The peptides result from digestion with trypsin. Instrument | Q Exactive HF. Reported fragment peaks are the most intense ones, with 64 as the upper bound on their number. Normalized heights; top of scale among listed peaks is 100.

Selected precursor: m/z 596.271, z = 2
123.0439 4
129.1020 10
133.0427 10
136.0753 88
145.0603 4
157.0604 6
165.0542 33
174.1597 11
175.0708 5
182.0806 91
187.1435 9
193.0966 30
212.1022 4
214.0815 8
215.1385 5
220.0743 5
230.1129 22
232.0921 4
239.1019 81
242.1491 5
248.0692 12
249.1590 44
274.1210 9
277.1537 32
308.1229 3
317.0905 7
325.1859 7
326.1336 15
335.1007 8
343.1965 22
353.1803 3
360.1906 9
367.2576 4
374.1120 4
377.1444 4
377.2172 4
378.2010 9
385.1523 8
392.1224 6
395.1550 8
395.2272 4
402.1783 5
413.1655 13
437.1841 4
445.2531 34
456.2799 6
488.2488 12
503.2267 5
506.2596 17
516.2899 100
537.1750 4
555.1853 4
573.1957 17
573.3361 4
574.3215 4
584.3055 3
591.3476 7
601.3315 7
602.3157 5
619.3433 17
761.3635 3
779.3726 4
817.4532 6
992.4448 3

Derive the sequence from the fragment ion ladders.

The precursor at m/z 596.271 with charge 2+ has a neutral mass of 1190.527 Da.

y series, C-terminal end first, starting from the mass of water plus a proton (19.018):
y1 182.0806: +163.0628 = Y
y2 239.1019: +57.0213 = G
y3 326.1336: +87.0317 = S
y4 413.1655: +87.0319 = S
y5 573.1957: +160.0302 = C(+57.02)
Step from the final y ion to the whole peptide (MH+): 618.34 = unidentified residues

From a start of one proton (1.007), the b ions read from the N-terminal end:
b2 277.1537: +276.1464 = a gap that may be L/I + Y (this step gives no order)
b3 378.2010: +101.0473 = T
b4 506.2596: +128.0586 = Q
b5 619.3433: +113.0837 = L/I
b6 779.3726: +160.0293 = C(+57.02)

Putting the steps together: (276.1464 Da)TQLC(+57.02)SSGY. This is not a full sequence. L is written for L/I.

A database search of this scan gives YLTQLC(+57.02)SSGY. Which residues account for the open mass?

276.1464: YL, 276.147 by calculation
Its calculated mass is 1190.528 Da, and the precursor gives 1190.527.

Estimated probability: 99%
Interpreted peaks:
y(1): 182.0806
y(2): 239.1019
y(3): 326.1336
y(4): 413.1655
y(5): 573.1957
b(2): 277.1537
b(3): 378.2010
b(4): 506.2596
b(5): 619.3433
b(6): 779.3726
y(3)-H2O: 308.1229
y(4)-H2O: 395.1550
y(5)-H2O: 555.1853
b(3)-H2O: 360.1906
b(4)-H2O: 488.2488
b(5)-H2O: 601.3315
b(5)-NH3: 602.3157
b(6)-H2O: 761.3635
b(9)-H2O: 992.4448
a(2): 249.1590
a(5): 591.3476
internal SG: 145.0603
internal SS-H2O: 157.0604
internal SS: 175.0708
internal LT-CO: 187.1435
internal TQ-H2O: 212.1022
internal SSG-H2O: 214.0815
internal LT: 215.1385
internal C(+57.02)S-CO: 220.0743
internal TQ: 230.1129
internal SSG: 232.0921
internal QL: 242.1491
internal C(+57.02)S: 248.0692
internal LC(+57.02): 274.1210
internal C(+57.02)SS-H2O: 317.0905
internal LTQ-H2O: 325.1859
internal C(+57.02)SS: 335.1007
internal LTQ: 343.1965
internal C(+57.02)SSG: 392.1224
internal QLC(+57.02): 402.1783
internal LTQL: 456.2799
internal TQLC(+57.02): 503.2267
immonium C(cam): 133.0427
immonium Y: 136.0753